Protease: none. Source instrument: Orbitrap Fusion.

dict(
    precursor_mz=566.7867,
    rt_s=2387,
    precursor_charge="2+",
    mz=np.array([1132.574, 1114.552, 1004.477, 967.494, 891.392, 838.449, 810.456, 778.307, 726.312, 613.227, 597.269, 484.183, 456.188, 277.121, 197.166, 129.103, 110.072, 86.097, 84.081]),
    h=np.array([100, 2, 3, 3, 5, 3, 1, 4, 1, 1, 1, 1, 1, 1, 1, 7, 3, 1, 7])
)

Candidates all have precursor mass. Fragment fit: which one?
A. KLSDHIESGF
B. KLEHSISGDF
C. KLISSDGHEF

Answer: C, KLISSDGHEF. Per candidate, the matched b and y ions number 3 for A, 3 for B and 5 for C.

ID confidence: confident
Fragment annotation: 1132.574 = p, 84.081 = K-NH3 immonium, 891.392 = y8, 778.307 = y7, 967.494 = b9, 110.072 = H immonium, 1004.477 = y9, 838.449 = b8, 86.097 = L/I immonium, 810.456 = a8, 277.121 = y2-H2O